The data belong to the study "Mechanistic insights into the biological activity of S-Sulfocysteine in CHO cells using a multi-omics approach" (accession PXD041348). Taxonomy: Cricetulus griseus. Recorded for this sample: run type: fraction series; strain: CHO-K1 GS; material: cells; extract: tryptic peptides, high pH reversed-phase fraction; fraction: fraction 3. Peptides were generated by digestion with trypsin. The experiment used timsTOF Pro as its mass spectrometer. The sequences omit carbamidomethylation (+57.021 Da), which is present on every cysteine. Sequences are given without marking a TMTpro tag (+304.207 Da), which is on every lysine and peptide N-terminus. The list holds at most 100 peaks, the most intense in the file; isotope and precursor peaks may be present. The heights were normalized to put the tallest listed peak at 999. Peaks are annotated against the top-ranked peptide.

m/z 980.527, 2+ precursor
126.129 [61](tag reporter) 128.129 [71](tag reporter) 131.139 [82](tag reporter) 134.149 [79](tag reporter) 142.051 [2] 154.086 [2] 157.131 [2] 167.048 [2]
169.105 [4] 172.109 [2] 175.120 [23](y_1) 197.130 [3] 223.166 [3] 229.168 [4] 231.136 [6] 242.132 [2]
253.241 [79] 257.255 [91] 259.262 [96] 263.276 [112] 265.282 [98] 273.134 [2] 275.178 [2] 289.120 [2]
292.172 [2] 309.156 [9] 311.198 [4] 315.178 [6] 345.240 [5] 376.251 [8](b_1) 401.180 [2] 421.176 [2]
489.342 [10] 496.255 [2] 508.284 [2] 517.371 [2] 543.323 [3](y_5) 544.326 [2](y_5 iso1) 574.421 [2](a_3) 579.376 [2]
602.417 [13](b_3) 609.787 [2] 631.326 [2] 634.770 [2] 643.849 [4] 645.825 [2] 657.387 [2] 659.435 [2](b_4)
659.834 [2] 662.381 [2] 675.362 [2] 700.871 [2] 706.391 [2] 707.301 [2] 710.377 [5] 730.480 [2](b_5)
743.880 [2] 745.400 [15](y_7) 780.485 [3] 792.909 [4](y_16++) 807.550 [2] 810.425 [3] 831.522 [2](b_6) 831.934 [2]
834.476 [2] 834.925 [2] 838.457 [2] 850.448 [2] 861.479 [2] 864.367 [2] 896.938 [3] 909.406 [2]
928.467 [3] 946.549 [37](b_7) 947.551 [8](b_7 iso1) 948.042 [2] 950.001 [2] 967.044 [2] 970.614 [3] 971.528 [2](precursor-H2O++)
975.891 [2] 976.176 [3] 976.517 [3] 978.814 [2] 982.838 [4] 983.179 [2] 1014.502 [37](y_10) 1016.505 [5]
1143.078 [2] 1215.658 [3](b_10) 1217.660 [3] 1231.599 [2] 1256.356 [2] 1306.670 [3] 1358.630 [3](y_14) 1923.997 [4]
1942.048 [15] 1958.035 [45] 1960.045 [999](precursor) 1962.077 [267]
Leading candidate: ALIGATDPGDAMPGTIR
Confidence in the match: high, 90%
Chemical formula: C78[13C]7H143N21[15N]2O27S; Monoisotopic mass: 1959.0420 Da; Explained intensity: 60%; Species: Cricetulus griseus; Observed mass: 1959.039 Da